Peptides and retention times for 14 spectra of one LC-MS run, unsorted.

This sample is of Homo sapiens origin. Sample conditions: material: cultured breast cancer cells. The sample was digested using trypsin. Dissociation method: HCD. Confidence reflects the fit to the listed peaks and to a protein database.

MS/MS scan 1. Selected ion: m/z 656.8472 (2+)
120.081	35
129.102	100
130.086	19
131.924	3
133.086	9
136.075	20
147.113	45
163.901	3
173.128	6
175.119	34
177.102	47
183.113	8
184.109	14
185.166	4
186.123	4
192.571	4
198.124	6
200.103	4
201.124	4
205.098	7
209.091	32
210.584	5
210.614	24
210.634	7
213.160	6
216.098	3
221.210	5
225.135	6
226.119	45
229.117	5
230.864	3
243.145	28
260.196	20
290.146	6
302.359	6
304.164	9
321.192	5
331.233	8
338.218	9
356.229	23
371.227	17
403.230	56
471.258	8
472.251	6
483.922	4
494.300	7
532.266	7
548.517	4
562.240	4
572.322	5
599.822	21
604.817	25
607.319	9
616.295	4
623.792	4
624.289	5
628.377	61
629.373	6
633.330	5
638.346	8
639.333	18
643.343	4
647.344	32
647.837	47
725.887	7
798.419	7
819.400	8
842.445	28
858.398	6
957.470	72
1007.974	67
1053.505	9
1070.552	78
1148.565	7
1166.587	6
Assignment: NKLDGQYYAIK (confidence 99%)
Fragment matches: 129.102 (y1-H2O); 130.086 (y1-NH3); 136.075 (imm(Y)); 147.113 (y1); 225.135 (b2-H2O); 226.119 (b2-NH3); 243.145 (b2); 260.196 (y2); 331.233 (y3); 338.218 (b3-H2O); 356.229 (b3); 471.258 (b4); 494.300 (y4); 599.822 (y10^2); 647.837 (precursor-H2O^2); 819.400 (b7); 842.445 (y7); 957.470 (y8); 1053.505 (b9); 1070.552 (y9); 1148.565 (b10-H2O); 1166.587 (b10)
Recorded at 48.0 min

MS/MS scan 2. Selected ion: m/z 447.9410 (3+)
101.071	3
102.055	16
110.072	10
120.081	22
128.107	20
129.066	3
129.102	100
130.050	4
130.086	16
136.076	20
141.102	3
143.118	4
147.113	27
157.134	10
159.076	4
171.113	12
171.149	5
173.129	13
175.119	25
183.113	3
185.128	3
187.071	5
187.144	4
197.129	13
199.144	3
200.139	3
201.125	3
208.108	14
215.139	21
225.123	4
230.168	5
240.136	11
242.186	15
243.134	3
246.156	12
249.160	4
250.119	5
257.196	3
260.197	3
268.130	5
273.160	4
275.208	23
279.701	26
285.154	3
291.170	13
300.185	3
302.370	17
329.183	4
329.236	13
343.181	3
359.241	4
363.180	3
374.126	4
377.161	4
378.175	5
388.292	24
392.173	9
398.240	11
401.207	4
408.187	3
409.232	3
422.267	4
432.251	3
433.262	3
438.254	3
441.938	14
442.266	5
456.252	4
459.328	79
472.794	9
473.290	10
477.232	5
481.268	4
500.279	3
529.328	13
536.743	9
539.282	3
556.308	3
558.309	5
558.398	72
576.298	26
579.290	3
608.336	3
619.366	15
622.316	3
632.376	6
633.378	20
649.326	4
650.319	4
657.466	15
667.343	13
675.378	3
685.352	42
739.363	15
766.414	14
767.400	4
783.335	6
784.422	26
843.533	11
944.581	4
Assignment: [Acetyl]-NKLTGEVVALKK (confidence 99%)
Fragment matches: 102.055 (imm(E)); 129.066 (a1); 129.102 (y1-H2O); 130.086 (y1-NH3); 143.118 (internal VA-CO); 147.113 (y1); 157.134 (internal AL-CO); 159.076 (internal TG); 171.113 (internal VA); 171.149 (internal VV-CO); 185.128 (internal AL); 187.071 (internal GE); 187.144 (internal LT-CO); 197.129 (internal LT-H2O); 199.144 (internal VV); 215.139 (internal LT); 230.168 (y4^2); 242.186 (internal KL); 257.196 (y2-H2O); 268.130 (b2-NH3); 275.208 (y2); 279.701 (y5^2); 285.154 (b2); 329.236 (y6^2); 343.181 (b6^2); 388.292 (y3); 398.240 (b3); 422.267 (y8^2); 441.938 (precursor-H2O^3); 442.266 (precursor-NH3^3); 459.328 (y4); 472.794 (y9^2); 529.328 (y10^2); 539.282 (b5-NH3); 556.308 (b5); 558.398 (y5); 657.466 (y6); 667.343 (b6-H2O); 685.352 (b6); 766.414 (b7-H2O); 767.400 (b7-NH3); 784.422 (b7); 843.533 (y8); 944.581 (y9)
Recorded at 55.1 min

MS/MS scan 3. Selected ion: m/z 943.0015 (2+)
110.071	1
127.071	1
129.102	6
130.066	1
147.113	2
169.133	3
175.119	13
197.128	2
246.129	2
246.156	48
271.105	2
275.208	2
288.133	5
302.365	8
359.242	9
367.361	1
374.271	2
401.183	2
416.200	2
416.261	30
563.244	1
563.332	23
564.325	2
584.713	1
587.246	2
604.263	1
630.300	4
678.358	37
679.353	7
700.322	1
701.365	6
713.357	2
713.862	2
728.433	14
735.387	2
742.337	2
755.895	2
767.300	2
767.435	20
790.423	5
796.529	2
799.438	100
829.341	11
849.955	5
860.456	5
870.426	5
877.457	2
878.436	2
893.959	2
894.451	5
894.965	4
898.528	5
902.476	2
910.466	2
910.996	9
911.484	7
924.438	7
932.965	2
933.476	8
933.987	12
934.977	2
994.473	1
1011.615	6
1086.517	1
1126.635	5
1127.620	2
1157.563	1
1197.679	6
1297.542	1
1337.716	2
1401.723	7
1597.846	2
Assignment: WTPVGM[Oxidation]ADLVAPEQVKK (confidence 99%)
Fragment matches: 129.102 (y1-H2O); 147.113 (y1); 275.208 (y2); 288.133 (b2); 374.271 (y3); 401.183 (internal PVGM[Oxidation]); 587.246 (internal PVGM[Oxidation]AD); 701.365 (y13^2); 728.433 (y6); 767.435 (y15-CH4SO^2); 790.423 (y15-H2O^2); 799.438 (y15^2); 849.955 (y16^2); 898.528 (y8); 910.996 (precursor-CH4SO^2); 933.987 (precursor-H2O^2); 1011.615 (y9); 1086.517 (b10); 1126.635 (y10); 1157.563 (b11); 1197.679 (y11); 1401.723 (y13); 1597.846 (y15)
Recorded at 70.7 min

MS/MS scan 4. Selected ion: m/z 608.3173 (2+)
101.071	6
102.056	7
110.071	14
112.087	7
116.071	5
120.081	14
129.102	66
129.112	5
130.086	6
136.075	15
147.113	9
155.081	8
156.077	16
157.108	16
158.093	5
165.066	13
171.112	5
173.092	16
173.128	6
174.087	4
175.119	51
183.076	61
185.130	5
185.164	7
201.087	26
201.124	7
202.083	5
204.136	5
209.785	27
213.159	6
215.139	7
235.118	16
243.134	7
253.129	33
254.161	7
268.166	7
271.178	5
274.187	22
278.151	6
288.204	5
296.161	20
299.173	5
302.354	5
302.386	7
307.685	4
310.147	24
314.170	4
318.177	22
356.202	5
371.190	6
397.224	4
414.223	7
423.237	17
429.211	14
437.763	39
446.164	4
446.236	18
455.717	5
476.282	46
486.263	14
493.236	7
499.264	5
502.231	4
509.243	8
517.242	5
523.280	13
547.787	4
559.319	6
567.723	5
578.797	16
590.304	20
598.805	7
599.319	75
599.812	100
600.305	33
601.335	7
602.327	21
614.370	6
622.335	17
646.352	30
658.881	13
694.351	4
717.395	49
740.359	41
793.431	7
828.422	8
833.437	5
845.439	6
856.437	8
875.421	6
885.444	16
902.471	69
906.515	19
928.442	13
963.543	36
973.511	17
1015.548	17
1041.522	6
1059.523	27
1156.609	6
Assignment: [Acetyl]-ASLGQASIQNGK (confidence 99%)
Fragment matches: 101.071 (imm(Q)); 129.102 (y1-H2O); 130.086 (y1-NH3); 147.113 (y1); 173.092 (a2); 183.076 (b2-H2O); 201.087 (b2); 204.136 (y2); 296.161 (b3-H2O); 299.173 (internal LGQ); 314.170 (b3); 318.177 (y3); 371.190 (b4); 414.223 (y8-H2O^2); 429.211 (y4-NH3); 446.236 (y4); 559.319 (y5); 599.319 (precursor-H2O^2); 599.812 (precursor-NH3^2); 646.352 (y6); 717.395 (y7); 828.422 (y8-NH3); 845.439 (y8); 885.444 (y9-NH3); 902.471 (y9); 1015.548 (y10)
Recorded at 40.0 min

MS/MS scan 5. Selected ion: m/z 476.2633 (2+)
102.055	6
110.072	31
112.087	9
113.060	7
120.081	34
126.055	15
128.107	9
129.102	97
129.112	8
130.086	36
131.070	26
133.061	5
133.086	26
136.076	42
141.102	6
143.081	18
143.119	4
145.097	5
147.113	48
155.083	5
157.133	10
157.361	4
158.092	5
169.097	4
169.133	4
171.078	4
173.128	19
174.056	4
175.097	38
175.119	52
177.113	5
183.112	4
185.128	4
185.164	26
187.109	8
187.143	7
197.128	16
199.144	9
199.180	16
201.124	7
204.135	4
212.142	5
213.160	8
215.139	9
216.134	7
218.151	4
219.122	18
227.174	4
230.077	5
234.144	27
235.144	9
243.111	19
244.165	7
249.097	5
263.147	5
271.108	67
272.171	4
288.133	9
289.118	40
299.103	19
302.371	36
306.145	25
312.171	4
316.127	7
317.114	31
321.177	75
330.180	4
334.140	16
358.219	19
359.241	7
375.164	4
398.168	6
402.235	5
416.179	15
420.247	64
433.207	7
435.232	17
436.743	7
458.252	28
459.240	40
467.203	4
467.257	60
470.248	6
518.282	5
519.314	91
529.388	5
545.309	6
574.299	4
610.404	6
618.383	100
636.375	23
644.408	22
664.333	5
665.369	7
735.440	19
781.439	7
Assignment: [Acetyl]-QYVVVSSK (confidence 90%)
Fragment matches: 129.102 (y1-H2O); 130.086 (y1-NH3); 136.076 (imm(Y)); 143.081 (a1); 147.113 (y1); 171.078 (b1); 216.134 (y2-H2O); 234.144 (y2); 306.145 (a2); 316.127 (b2-H2O); 317.114 (b2-NH3); 321.177 (y3); 334.140 (b2); 402.235 (y4-H2O); 416.179 (b3-NH3); 420.247 (y4); 433.207 (b3); 467.257 (precursor-H2O^2); 519.314 (y5); 618.383 (y6); 781.439 (y7)
Recorded at 49.6 min

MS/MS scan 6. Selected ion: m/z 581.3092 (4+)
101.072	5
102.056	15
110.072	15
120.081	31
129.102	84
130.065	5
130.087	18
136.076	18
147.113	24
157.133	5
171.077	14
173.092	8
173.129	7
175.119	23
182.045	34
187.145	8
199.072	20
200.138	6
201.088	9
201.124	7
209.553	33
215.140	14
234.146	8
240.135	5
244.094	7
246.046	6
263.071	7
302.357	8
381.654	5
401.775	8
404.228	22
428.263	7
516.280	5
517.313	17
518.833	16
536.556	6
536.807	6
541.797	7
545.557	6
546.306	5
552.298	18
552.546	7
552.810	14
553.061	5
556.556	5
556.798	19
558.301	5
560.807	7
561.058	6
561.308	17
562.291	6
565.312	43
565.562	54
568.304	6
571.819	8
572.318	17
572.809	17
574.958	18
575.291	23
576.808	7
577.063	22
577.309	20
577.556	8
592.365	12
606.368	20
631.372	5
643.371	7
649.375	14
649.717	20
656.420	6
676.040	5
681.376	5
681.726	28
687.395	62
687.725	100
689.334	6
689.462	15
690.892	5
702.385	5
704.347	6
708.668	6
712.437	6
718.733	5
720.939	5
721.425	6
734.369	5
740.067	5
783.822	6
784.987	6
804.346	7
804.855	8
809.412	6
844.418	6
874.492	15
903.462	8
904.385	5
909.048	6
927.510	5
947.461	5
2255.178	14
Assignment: DM[Oxidation]NETFKEKFPHIKLTLSK (confidence 99%)
Fragment matches: 102.056 (imm(E)); 110.072 (imm(H)); 120.081 (imm(F)); 129.102 (y1-H2O); 130.087 (y1-NH3); 147.113 (y1); 199.072 (b2-CH4SO); 234.146 (y2); 263.071 (b2); 401.775 (y7^2); 518.833 (y9^2); 565.312 (precursor-CH4SO^4); 565.562 (precursor-CH4SO^4 isotope); 576.808 (precursor-H2O^4); 577.063 (precursor-NH3^4); 577.309 (precursor-NH3^4 isotope); 577.556 (precursor-NH3^4 2nd isotope); 592.365 (y10^2); 606.368 (y15^3); 649.375 (y16^3); 656.420 (y11^2); 687.395 (y17^3); 687.725 (y17^3 isotope); 689.462 (y6); 712.437 (y12-NH3^2); 720.939 (y12^2); 784.987 (y13^2); 909.048 (y15^2)
Recorded at 72.3 min

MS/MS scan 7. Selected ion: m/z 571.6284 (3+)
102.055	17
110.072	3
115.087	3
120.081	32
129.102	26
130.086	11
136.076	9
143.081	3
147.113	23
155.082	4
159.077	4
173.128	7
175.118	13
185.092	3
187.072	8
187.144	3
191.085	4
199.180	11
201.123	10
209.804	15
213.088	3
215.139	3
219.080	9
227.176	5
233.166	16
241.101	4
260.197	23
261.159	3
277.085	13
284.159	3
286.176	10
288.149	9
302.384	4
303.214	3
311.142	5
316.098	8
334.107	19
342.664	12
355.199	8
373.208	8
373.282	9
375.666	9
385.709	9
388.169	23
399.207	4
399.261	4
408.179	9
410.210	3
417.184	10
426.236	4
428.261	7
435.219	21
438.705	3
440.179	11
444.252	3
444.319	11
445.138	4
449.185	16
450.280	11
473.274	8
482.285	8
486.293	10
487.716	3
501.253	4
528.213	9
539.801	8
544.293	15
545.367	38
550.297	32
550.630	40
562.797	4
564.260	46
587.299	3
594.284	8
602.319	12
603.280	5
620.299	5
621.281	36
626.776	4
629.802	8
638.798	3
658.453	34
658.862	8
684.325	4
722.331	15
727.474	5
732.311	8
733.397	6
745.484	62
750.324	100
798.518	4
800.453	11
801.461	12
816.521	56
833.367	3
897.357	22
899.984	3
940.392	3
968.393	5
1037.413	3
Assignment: RMFEGEM[Oxidation]ASLTAILK (confidence 99%)
Fragment matches: 102.055 (imm(E)); 120.081 (imm(F)); 129.102 (y1-H2O); 130.086 (y1-NH3); 147.113 (y1); 159.077 (internal AS); 173.128 (internal SL-CO); 187.072 (internal EG); 187.144 (y3^2); 191.085 (internal M[Oxidation]A-CO); 199.180 (internal IL-CO); 201.123 (internal SL); 215.139 (internal LT); 219.080 (internal M[Oxidation]A); 227.176 (internal IL); 260.197 (y2); 277.085 (internal EM[Oxidation]); 286.176 (internal LTA); 288.149 (b2); 311.142 (b5^2); 316.098 (internal GEM[Oxidation]-H2O); 334.107 (internal GEM[Oxidation]); 373.208 (internal ASLT); 373.282 (y3); 375.666 (b6^2); 399.261 (internal LTAI); 435.219 (b3); 440.179 (b7-H2O^2); 444.319 (y4); 449.185 (b7^2); 450.280 (y9-CH4SO^2); 473.274 (y9-H2O^2); 482.285 (y9^2); 528.213 (b9^2); 545.367 (y5); 550.297 (precursor-CH4SO^3); 550.630 (precursor-CH4SO^3 isotope); 564.260 (b4); 621.281 (b5); 626.776 (b11-NH3^2); 658.453 (y6); 722.331 (a6); 727.474 (y7-H2O); 732.311 (b6-H2O); 745.484 (y7); 750.324 (b6); 798.518 (y8-H2O); 816.521 (y8); 833.367 (b7-CH4SO); 897.357 (b7); 968.393 (b8); 1037.413 (b9-H2O)
Recorded at 87.5 min

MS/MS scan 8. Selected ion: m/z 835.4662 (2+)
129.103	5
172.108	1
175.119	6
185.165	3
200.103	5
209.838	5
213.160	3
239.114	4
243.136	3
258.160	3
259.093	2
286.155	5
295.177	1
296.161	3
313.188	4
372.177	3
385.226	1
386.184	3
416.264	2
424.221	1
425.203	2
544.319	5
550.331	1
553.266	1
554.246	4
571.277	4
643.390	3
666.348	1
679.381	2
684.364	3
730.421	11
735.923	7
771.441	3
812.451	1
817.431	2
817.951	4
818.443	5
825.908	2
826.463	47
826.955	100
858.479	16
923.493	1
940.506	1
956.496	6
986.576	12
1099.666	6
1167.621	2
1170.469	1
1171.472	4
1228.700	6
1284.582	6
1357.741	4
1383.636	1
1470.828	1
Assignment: QALEELKQSVQQLR (confidence 99%)
Fragment matches: 172.108 (a2); 175.119 (y1); 200.103 (b2); 243.136 (internal LE); 259.093 (internal EE); 295.177 (b3-H2O); 296.161 (b3-NH3); 313.188 (b3); 372.177 (internal LEE); 416.264 (y3); 424.221 (b4-H2O); 425.203 (b4-NH3); 544.319 (y4); 550.331 (y9^2); 553.266 (b5-H2O); 554.246 (b5-NH3); 571.277 (b5); 643.390 (y5); 666.348 (b6-H2O); 679.381 (y11^2); 684.364 (b6); 730.421 (y6); 735.923 (y12^2); 771.441 (y13^2); 812.451 (b7); 826.463 (precursor-H2O^2); 826.955 (precursor-NH3^2); 858.479 (y7); 923.493 (b8-NH3); 940.506 (b8); 986.576 (y8); 1099.666 (y9); 1228.700 (y10); 1357.741 (y11); 1470.828 (y12)
Recorded at 73.5 min

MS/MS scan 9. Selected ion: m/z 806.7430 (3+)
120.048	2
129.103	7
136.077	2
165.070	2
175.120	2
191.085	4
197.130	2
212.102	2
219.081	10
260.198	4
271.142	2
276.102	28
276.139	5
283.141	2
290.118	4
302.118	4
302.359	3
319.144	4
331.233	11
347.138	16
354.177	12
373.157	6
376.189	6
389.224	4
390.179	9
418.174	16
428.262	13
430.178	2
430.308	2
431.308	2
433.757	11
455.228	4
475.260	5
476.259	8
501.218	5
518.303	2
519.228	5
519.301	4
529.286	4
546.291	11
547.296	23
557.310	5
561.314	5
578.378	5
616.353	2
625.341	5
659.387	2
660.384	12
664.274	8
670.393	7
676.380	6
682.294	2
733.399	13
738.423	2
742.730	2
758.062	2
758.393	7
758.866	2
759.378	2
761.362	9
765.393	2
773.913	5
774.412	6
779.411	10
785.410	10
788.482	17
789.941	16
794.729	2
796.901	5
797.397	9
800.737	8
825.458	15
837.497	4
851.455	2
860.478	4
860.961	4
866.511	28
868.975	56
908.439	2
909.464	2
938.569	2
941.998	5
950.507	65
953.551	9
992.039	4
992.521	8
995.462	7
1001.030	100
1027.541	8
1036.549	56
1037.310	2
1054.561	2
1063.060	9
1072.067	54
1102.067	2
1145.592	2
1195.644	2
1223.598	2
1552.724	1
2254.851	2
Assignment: GAM[Oxidation]AATYSALNRNQSPVLEPVGR (confidence 99%)
Fragment matches: 136.077 (imm(Y)); 175.120 (y1); 191.085 (internal AM[Oxidation]-CO); 197.130 (internal PV); 212.102 (b3-CH4SO); 219.081 (internal AM[Oxidation]); 276.102 (b3); 283.141 (b4-CH4SO); 290.118 (internal AM[Oxidation]A); 319.144 (a4); 347.138 (b4); 354.177 (b5-CH4SO); 390.179 (a5); 418.174 (b5); 428.262 (y4); 433.757 (y8^2); 455.228 (b6-CH4SO); 501.218 (b6-H2O); 519.228 (b6); 557.310 (y5); 664.274 (b7-H2O); 670.393 (y6); 676.380 (y12^2); 682.294 (b7); 733.399 (y13^2); 785.410 (precursor-CH4SO^3); 789.941 (y14^2); 800.737 (precursor-H2O^3); 825.458 (y15^2); 866.511 (y8); 868.975 (y16^2); 941.998 (y17-NH3^2); 950.507 (y17^2); 953.551 (y9); 992.039 (y18-H2O^2); 992.521 (y18-NH3^2); 1001.030 (y18^2); 1027.541 (y19-H2O^2); 1036.549 (y19^2); 1063.060 (y20-H2O^2); 1072.067 (y20^2); 1145.592 (y21^2); 1195.644 (y11); 1223.598 (b12); 1552.724 (b15)
Recorded at 64.4 min

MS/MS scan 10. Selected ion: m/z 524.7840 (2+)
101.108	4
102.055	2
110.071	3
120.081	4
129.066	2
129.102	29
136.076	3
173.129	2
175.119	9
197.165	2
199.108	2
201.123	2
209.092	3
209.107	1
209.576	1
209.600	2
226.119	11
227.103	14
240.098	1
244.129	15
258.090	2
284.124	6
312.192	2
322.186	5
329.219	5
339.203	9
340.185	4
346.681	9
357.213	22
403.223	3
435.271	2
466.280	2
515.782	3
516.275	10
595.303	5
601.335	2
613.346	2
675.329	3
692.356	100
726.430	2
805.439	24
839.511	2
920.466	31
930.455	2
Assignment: KDIPC[Carbamidomethyl]IFR (confidence 99%)
Fragment matches: 101.108 (a1); 120.081 (imm(F)); 175.119 (y1); 226.119 (b2-H2O); 227.103 (b2-NH3); 244.129 (b2); 258.090 (internal PC[Carbamidomethyl]); 322.186 (y2); 329.219 (a3); 339.203 (b3-H2O); 340.185 (b3-NH3); 346.681 (y5^2); 357.213 (b3); 403.223 (y6^2); 435.271 (y3); 515.782 (precursor-H2O^2); 516.275 (precursor-NH3^2); 595.303 (y4); 675.329 (y5-NH3); 692.356 (y5); 805.439 (y6); 920.466 (y7)
Recorded at 62.5 min

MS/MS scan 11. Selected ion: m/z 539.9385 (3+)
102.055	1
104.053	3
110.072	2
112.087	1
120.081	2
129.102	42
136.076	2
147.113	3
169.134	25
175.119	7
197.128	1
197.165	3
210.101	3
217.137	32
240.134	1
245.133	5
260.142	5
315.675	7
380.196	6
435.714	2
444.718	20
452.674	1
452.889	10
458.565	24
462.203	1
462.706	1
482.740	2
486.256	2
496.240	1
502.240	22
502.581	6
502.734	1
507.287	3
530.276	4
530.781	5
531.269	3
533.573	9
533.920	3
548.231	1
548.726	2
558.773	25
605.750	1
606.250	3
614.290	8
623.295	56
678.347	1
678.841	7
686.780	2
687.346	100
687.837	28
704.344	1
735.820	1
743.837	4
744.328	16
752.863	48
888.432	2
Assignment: IMKELDEEGNQRR (confidence 99%)
Fragment matches: 102.055 (imm(E)); 104.053 (imm(M)); 112.087 (imm(R-NH3)); 175.119 (y1); 217.137 (a2); 245.133 (b2); 260.142 (internal MK); 315.675 (y5^2); 380.196 (y6^2); 435.714 (y7-H2O^2); 444.718 (y7^2); 458.565 (y11^3); 486.256 (internal KELD); 558.773 (y9^2); 614.290 (y10-H2O^2); 623.295 (y10^2); 687.346 (y11^2); 752.863 (y12^2); 888.432 (y7)
Recorded at 31.5 min

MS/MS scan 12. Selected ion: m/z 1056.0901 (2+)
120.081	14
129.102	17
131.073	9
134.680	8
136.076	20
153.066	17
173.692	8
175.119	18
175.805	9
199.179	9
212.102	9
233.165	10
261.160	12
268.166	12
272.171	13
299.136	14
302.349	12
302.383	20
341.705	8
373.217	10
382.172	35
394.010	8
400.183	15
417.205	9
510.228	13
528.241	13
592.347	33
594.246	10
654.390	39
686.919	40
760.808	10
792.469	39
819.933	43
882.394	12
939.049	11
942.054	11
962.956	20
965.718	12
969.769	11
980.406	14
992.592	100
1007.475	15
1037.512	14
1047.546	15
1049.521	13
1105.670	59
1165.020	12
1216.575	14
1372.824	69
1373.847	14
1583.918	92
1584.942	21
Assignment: [Acetyl]-AGQTQPNPGILPIQPALTPR (confidence 90%)
Fragment matches: 153.066 (b2-H2O); 175.119 (y1); 212.102 (internal PN); 268.166 (internal PGI); 272.171 (y2); 299.136 (b3); 373.217 (y3); 382.172 (b4-H2O); 400.183 (b4); 510.228 (b5-H2O); 528.241 (b5); 592.347 (internal PNPGIL); 654.390 (y6); 686.919 (y13^2); 792.469 (y15^2); 992.592 (y9); 1105.670 (y10); 1372.824 (y13); 1583.918 (y15)
Recorded at 93.1 min

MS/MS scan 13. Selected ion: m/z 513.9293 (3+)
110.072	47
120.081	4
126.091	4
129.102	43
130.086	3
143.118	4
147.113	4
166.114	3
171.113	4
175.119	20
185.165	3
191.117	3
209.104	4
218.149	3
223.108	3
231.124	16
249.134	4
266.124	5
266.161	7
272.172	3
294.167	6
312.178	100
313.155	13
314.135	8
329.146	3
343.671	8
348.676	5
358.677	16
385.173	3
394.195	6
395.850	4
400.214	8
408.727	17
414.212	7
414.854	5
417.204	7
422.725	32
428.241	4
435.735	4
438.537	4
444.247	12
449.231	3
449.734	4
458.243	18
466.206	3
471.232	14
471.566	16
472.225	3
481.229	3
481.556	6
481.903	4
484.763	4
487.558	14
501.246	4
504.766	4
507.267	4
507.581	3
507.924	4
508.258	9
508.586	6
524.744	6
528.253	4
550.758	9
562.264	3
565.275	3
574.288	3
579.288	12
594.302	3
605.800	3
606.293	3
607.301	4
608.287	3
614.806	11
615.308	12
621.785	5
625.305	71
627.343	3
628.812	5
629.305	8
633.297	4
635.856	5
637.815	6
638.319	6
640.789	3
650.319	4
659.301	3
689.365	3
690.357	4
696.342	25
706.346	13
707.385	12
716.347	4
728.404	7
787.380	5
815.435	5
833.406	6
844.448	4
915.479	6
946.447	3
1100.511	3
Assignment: KHQEALHAPTDHR (confidence 99%)
Fragment matches: 110.072 (imm(H)); 175.119 (y1); 209.104 (internal HA); 249.134 (b2-NH3); 266.124 (internal HQ); 266.161 (b2); 294.167 (y2-H2O); 312.178 (y2); 313.155 (y5^2); 314.135 (internal PTD); 329.146 (internal QEA); 348.676 (y6^2); 385.173 (internal APTD); 414.212 (b7-NH3^2); 417.204 (y7^2); 422.725 (b7^2); 449.734 (b8-NH3^2); 458.243 (b8^2); 466.206 (internal HQEA); 471.232 (y12^3); 471.566 (y12^3 isotope); 507.924 (precursor-H2O^3); 508.258 (precursor-NH3^3); 528.253 (y4); 565.275 (y10-NH3^2); 594.302 (b5); 605.800 (b11-H2O^2); 606.293 (b11-NH3^2); 607.301 (y5-H2O); 614.806 (b11^2); 615.308 (b11^2 isotope); 625.305 (y5); 628.812 (y11-H2O^2); 629.305 (y11-NH3^2); 637.815 (y11^2); 638.319 (y11^2 isotope); 690.357 (b6-NH3); 696.342 (y6); 706.346 (y12^2); 707.385 (b6); 833.406 (y7); 844.448 (b7); 915.479 (b8)
Recorded at 18.6 min

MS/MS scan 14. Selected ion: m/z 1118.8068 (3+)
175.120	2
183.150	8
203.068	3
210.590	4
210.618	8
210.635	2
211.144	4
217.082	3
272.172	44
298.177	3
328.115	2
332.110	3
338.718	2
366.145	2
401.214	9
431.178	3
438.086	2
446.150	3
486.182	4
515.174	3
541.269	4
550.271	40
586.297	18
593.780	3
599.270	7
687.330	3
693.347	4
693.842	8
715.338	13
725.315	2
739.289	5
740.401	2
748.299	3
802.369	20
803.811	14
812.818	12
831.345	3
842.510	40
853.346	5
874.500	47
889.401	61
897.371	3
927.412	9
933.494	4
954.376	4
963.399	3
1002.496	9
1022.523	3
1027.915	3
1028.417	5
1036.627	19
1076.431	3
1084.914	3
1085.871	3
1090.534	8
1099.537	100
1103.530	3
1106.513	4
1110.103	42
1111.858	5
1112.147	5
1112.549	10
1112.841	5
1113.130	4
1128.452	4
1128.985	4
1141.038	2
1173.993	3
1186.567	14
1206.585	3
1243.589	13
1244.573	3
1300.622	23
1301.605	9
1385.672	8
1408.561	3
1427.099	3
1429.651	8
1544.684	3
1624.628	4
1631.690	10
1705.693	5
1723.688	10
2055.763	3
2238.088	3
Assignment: ESESALM[Oxidation]EDRDESEVSDEGGSPISSEGQEPR (confidence 99%)
Fragment matches: 175.120 (y1); 183.150 (internal PI-CO); 203.068 (internal SD); 211.144 (internal PI); 217.082 (b2); 272.172 (y2); 298.177 (internal SPI); 328.115 (b3-H2O); 332.110 (internal DES); 401.214 (y3); 431.178 (internal EVSD); 486.182 (b5-H2O); 541.269 (y10-H2O^2); 550.271 (y10^2); 586.297 (y5); 593.780 (y11^2); 599.270 (b6-H2O); 715.338 (y6); 739.289 (b13-H2O^2); 748.299 (b13^2); 802.369 (y7); 803.811 (b14-H2O^2); 812.818 (b14^2); 853.346 (b15-H2O^2); 889.401 (y8); 897.371 (b16-NH3^2); 954.376 (b17-H2O^2); 963.399 (b17^2); 1002.496 (y9); 1027.915 (b18^2); 1028.417 (b18^2 isotope); 1076.431 (b20-NH3^2); 1084.914 (b20^2); 1099.537 (y10); 1113.130 (precursor-NH3^3); 1128.452 (b21^2); 1186.567 (y11); 1243.589 (y12); 1300.622 (y13); 1408.561 (b12); 1429.651 (y14); 1544.684 (y15); 1624.628 (b14); 1631.690 (y16); 1705.693 (b15-H2O); 1723.688 (b15)
Recorded at 53.4 min